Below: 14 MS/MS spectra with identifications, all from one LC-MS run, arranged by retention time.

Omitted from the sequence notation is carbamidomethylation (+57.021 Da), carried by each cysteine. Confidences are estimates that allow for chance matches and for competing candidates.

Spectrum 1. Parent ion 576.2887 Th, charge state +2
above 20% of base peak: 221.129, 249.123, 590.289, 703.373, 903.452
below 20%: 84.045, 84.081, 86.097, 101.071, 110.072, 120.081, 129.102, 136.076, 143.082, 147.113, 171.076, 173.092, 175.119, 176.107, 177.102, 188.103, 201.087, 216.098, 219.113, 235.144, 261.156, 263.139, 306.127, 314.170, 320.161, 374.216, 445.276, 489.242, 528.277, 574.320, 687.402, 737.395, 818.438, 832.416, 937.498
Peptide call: TFAELTDQAR
Match confidence: very high, 99%
Molecular formula: C49H78N14O18
Mass error: +0.9 ppm
Explained intensity: 73%
Taxon: Dicentrarchus labrax
Interpreted peaks:
- imm. E-H2O, 84.045
- imm. L/I, 86.097
- imm. Q, 101.071
- imm. F, 120.081
- int AE-CO, 173.092
- y1, 175.119
- int AE, 201.087
- int FA, 219.113
- a2, 221.129
- b2, 249.123
- int AEL, 314.170
- b3, 320.161
- y3, 374.216
- y4, 489.242
- y5, 590.289
- y6, 703.373
- y7, 832.416
- y8, 903.452

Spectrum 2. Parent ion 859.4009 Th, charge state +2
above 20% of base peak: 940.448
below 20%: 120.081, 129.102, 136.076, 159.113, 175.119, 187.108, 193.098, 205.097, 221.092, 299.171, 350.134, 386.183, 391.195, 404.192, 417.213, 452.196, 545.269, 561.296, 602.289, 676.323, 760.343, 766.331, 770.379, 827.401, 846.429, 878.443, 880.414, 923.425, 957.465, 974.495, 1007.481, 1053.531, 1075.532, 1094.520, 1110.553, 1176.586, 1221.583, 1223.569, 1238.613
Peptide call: GFSGMQGLP[+15.9949]GPAGPSGER
Match confidence: very high, 99%
Molecular formula: C72H112N22O25S
Mass error: -1.0 ppm
Explained intensity: 67%
Interpreted peaks:
- imm. F, 120.081
- y1, 175.119
- b2, 205.097
- int QGL, 299.171
- y5, 545.269
- y6, 602.289
- y14-H2O^2, 676.323
- b8-H2O, 760.343
- y8, 770.379
- y9, 827.401
- y10-NH3, 923.425
- y10, 940.448
- y11, 1053.531
- y12, 1110.553
- y13-NH3, 1221.583
- y13, 1238.613
Likely interfering peptide: GYEFESETDTETIAK/2 at m/z 860.38, with b2 221.092, b3 350.134, y8 878.443, y10 1094.520, y11 1223.569

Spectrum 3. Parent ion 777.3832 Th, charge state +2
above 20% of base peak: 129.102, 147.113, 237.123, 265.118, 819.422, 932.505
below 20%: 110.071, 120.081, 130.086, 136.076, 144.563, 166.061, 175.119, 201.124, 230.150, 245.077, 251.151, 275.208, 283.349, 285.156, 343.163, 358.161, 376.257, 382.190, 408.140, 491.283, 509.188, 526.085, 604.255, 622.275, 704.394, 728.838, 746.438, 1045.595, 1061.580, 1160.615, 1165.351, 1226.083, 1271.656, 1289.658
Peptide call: TYEDILDNVDTKK
Match confidence: high, 90%
Molecular formula: C67H108N16O26
Mass error: -6.6 ppm
Explained intensity: 79%
Taxon: Dicentrarchus labrax
Interpreted peaks:
- y1-H2O, 129.102
- y1-NH3, 130.086
- imm. Y, 136.076
- y1, 147.113
- int TK, 230.150
- a2, 237.123
- int ED, 245.077
- b2, 265.118
- y2, 275.208
- int LDN, 343.163
- int EDI, 358.161
- y3, 376.257
- int YED, 408.140
- y4, 491.283
- b4, 509.188
- b5, 622.275
- y6, 704.394
- y7, 819.422
- y8, 932.505
- y9, 1045.595
- y10, 1160.615
- y11-H2O, 1271.656
- y11, 1289.658

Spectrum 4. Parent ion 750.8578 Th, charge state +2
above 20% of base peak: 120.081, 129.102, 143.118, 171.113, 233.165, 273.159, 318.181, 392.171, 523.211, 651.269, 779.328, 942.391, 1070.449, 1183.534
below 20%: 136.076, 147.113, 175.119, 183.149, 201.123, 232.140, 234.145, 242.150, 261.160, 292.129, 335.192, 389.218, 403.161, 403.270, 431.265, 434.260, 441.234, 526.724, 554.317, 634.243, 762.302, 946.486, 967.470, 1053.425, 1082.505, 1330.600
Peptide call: AVFLQYQQMCGR
Match confidence: very high, 99%
Molecular formula: C65H101N19O18S2
Mass error: -0.2 ppm
Explained intensity: 76%
Taxon: Dicentrarchus labrax
Interpreted peaks:
- imm. F, 120.081
- imm. Y, 136.076
- a2, 143.118
- b2, 171.113
- y1, 175.119
- y2, 232.140
- int FL-CO, 233.165
- int LQ, 242.150
- int FL, 261.160
- int QY, 292.129
- b3, 318.181
- int FLQ, 389.218
- y3, 392.171
- a4, 403.270
- b4, 431.265
- y4, 523.211
- y5-NH3, 634.243
- y5, 651.269
- y6-NH3, 762.302
- y6, 779.328
- y7, 942.391
- y8-NH3, 1053.425
- y8, 1070.449
- y9, 1183.534
- y10, 1330.600

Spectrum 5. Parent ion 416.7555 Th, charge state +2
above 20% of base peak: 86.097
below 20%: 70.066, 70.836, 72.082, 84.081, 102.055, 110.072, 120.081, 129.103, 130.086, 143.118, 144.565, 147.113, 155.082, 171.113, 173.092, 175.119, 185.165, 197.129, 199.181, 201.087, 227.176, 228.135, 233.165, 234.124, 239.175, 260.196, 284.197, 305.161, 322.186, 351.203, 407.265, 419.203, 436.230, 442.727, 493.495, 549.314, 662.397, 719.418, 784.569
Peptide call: LGLINFR
Match confidence: very high, 99%
Molecular formula: C39H65N11O9
Mass error: -0.3 ppm
Explained intensity: 77%
Taxon: Dicentrarchus labrax
Interpreted peaks:
- imm. L/I, 86.097
- imm. F, 120.081
- a2, 143.118
- b2, 171.113
- y1, 175.119
- int LI-CO, 199.181
- int LI, 227.176
- int IN, 228.135
- b3, 284.197
- y2-NH3, 305.161
- y2, 322.186
- y3-NH3, 419.203
- y3, 436.230
- y4, 549.314
- y5, 662.397
- y6, 719.418

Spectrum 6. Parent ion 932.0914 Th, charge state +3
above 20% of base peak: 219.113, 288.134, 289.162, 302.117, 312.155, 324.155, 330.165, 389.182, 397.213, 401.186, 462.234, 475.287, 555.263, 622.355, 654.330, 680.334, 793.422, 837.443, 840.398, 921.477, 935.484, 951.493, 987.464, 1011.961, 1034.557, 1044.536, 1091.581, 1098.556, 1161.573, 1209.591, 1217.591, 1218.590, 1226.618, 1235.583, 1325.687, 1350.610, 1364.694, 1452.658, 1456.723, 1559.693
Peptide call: ITDVNDNPPEFTTDTFFGEVHENR
Match confidence: high, 90%
Molecular formula: C122H176N32O44
Mass error: +0.2 ppm
Explained intensity: 33%
Taxon: Dicentrarchus labrax
Interpreted peaks:
- y2, 289.162
- b3-H2O, 312.155
- int PPE, 324.155
- b3, 330.165
- y4, 555.263
- y5, 654.330
- y7, 840.398
- y8, 987.464
- y17^2, 1011.961
- y10, 1235.583
- y11, 1350.610
- b14, 1559.693

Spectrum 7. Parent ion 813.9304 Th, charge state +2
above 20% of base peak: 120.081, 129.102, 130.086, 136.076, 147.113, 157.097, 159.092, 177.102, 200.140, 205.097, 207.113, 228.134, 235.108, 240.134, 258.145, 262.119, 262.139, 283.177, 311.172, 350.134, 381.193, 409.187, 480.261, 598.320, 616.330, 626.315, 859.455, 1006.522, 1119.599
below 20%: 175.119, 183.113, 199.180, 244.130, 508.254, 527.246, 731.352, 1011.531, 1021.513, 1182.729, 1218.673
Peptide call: GFGFVLFKDPASVDK
Match confidence: very high, 99%
Molecular formula: C78H115N17O21
Mass error: +0.6 ppm
Explained intensity: 67%
Taxon: Dicentrarchus labrax
Interpreted peaks:
- imm. F, 120.081
- y1-H2O, 129.102
- y1-NH3, 130.086
- y1, 147.113
- a2, 177.102
- b2, 205.097
- int ASV-H2O, 240.134
- y2-H2O, 244.130
- int ASV, 258.145
- b3, 262.119
- y2, 262.139
- a4, 381.193
- b4, 409.187
- a5, 480.261
- b5, 508.254
- y6-H2O, 598.320
- y6, 616.330
- y7, 731.352
- y8, 859.455
- y9, 1006.522
- b9, 1011.531
- y10, 1119.599
- y11, 1218.673

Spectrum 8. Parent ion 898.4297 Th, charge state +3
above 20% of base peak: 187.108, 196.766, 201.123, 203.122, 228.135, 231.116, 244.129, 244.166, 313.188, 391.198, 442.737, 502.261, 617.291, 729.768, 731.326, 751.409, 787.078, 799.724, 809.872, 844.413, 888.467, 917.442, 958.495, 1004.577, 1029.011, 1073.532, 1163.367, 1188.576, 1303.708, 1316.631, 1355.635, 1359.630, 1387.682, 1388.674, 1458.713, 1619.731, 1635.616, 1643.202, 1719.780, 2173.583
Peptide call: SVGSSMAQLLTCAAQGNEHYTGIAAR
Match confidence: high, 90%
Molecular formula: C111H181N35O39S2
Mass error: -0.9 ppm
Explained intensity: 36%
Taxon: Dicentrarchus labrax
Interpreted peaks:
- b2, 187.108
- b3, 244.129
- int AQL, 313.188
- y7, 751.409
- y15^2, 809.872
- y8, 888.467
- y11, 1188.576
- y12, 1316.631
- b14-H2O, 1359.630
- y13, 1387.682
- y13 M+1, 1388.674
- y14, 1458.713
- y16, 1719.780

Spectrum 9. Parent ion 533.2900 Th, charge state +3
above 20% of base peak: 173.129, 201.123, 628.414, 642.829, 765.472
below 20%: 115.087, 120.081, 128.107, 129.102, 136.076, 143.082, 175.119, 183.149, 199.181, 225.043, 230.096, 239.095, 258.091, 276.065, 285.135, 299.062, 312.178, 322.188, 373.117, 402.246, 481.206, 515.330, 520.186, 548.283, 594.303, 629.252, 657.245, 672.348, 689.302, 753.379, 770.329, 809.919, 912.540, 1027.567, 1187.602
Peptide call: SILPCDFHLLNLR
Match confidence: very high, 99%
Molecular formula: C72H116N20O19S
Mass error: +2.2 ppm
Explained intensity: 78%
Taxon: Dicentrarchus labrax
Interpreted peaks:
- imm. F, 120.081
- a2, 173.129
- y1, 175.119
- b2, 201.123
- int PC-CO, 230.096
- int PC, 258.091
- int CD, 276.065
- int FH, 285.135
- int PCD, 373.117
- y3, 402.246
- y4, 515.330
- int PCDF, 520.186
- y9^2, 594.303
- y5, 628.414
- y10^2, 642.829
- int PCDFH, 657.245
- y6, 765.472
- int PCDFHL, 770.329
- y7, 912.540
- y8, 1027.567
- y9, 1187.602

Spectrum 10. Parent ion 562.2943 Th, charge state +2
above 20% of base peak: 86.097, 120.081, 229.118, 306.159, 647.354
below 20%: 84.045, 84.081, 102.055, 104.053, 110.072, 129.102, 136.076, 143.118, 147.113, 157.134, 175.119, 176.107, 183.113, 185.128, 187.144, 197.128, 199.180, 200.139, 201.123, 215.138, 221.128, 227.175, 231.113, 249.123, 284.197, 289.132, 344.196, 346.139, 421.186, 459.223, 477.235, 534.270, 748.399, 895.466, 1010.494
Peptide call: LDFTLIDMR
Match confidence: very high, 99%
Molecular formula: C50H82N12O15S
Mass error: -0.3 ppm
Explained intensity: 83%
Taxon: Dicentrarchus labrax
Interpreted peaks:
- imm. L/I, 86.097
- imm. M, 104.053
- imm. F, 120.081
- y1, 175.119
- int TL-CO, 187.144
- int TL-H2O, 197.128
- int LI-CO, 199.180
- a2, 201.123
- int TL, 215.138
- int FT-CO, 221.128
- int LI, 227.175
- b2, 229.118
- int FT-H2O, 231.113
- int FT, 249.123
- y2-NH3, 289.132
- y2, 306.159
- y3, 421.186
- b4-H2O, 459.223
- b4, 477.235
- y4, 534.270
- y5, 647.354
- y6, 748.399
- y7, 895.466
- y8, 1010.494

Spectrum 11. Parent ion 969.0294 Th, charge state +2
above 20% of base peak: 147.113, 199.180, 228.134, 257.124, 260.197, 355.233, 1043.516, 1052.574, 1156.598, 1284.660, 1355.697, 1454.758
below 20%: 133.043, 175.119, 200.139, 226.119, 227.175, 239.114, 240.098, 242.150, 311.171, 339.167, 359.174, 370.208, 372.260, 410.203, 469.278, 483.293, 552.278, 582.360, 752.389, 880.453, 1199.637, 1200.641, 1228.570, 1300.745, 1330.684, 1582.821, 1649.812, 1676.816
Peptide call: LLQQVAQIYQSIEFTR
Match confidence: very high, 99%
Molecular formula: C88H141N23O26
Mass error: +1.3 ppm
Explained intensity: 64%
Taxon: Dicentrarchus labrax
Interpreted peaks:
- y1, 175.119
- a2, 199.180
- int QV-CO, 200.139
- b2, 227.175
- int QV, 228.134
- int LQ, 242.150
- int QQ, 257.124
- b3, 355.233
- int LQQ, 370.208
- int LQQV, 469.278
- b4, 483.293
- y4, 552.278
- b5, 582.360
- y6, 752.389
- y7, 880.453
- y8, 1043.516
- y9, 1156.598
- y10, 1284.660
- y11, 1355.697
- y12, 1454.758
- y13, 1582.821
Likely interfering peptide: ELNTRPLEVFMCSVLK/2 at m/z 968.51, with y1 147.113, y2 260.197, b9 1052.574, b10 1199.637, b11 1330.684, b14 1676.816

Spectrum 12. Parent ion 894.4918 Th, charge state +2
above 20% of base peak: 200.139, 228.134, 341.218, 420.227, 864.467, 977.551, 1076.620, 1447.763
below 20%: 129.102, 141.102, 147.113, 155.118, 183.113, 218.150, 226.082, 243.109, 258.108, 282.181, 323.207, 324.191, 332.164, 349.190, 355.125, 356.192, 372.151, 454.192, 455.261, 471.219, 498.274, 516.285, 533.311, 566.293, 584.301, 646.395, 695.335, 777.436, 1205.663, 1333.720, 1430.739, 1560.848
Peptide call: NLINQEVLSMLLAMAK
Match confidence: very high, 99%
Molecular formula: C78H138N20O23S2
Mass error: +0.3 ppm
Explained intensity: 90%
Taxon: Dicentrarchus labrax
Interpreted peaks:
- y1-H2O, 129.102
- y1, 147.113
- a2, 200.139
- y2, 218.150
- b2, 228.134
- int NQ, 243.109
- int QE, 258.108
- b3-H2O, 323.207
- b3-NH3, 324.191
- y3-NH3, 332.164
- b3, 341.218
- y3, 349.190
- int INQ, 356.192
- int NQE, 372.151
- y4, 420.227
- b4, 455.261
- int NQEV, 471.219
- y5-NH3, 516.285
- y5, 533.311
- b5-NH3, 566.293
- y6, 646.395
- b6-NH3, 695.335
- y7, 777.436
- y8, 864.467
- y9, 977.551
- y10, 1076.620
- y11, 1205.663
- y12, 1333.720
- y13-NH3, 1430.739
- y13, 1447.763
- y14, 1560.848

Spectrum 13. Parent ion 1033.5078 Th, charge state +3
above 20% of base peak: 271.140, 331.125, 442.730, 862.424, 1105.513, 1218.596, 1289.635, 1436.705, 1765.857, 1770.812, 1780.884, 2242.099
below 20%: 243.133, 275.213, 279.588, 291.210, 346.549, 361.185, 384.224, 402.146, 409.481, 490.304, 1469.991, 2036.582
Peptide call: AQALMDNIDTFIESLFALAGDEDSEVRK
Match confidence: high, 90%
Molecular formula: C134H212N34O48S
Mass error: +3.3 ppm
Explained intensity: 57%
Taxon: Dicentrarchus labrax
Interpreted peaks:
- int IE, 243.133
- b3, 271.140
- b4, 384.224
- y7, 862.424
- y10, 1105.513
- y11, 1218.596
- y12, 1289.635
- y13, 1436.705
- y16, 1765.857
- y20, 2242.099

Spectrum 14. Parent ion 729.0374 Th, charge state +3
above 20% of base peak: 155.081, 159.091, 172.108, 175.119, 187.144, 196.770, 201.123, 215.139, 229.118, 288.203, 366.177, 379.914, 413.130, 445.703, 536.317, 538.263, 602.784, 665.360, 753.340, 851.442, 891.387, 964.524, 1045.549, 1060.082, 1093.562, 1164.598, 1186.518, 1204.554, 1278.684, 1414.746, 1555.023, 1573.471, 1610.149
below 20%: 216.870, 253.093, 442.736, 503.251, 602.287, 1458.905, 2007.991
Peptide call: QADDLIDHLAEIWETLFR
Match confidence: high, 90%
Molecular formula: C99H149N25O31
Mass error: +2.4 ppm
Explained intensity: 74%
Taxon: Dicentrarchus labrax
Interpreted peaks:
- imm. W, 159.091
- a2, 172.108
- y1, 175.119
- int TL-CO, 187.144
- int DL-CO, 201.123
- int TL, 215.139
- int DL, 229.118
- int DH, 253.093
- int IDH, 366.177
- b4-NH3, 413.130
- b8-H2O^2, 445.703
- y4, 536.317
- b11-H2O^2, 602.287
- b11-NH3^2, 602.784
- y5, 665.360
- b7-H2O, 753.340
- y6, 851.442
- b8-NH3, 891.387
- y7, 964.524
- y8, 1093.562
- y9, 1164.598
- b11-NH3, 1204.554
- y11, 1414.746

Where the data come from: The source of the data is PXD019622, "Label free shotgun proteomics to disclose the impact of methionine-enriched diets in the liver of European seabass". The sample material stems from Dicentrarchus labrax. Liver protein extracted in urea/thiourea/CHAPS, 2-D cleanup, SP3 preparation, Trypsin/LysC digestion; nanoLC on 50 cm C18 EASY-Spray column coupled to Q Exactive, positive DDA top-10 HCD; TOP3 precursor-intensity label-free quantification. Sample details: material: liver; time: 85 days of feeding. Protease: trypsin. Spectra were acquired on Q Exactive.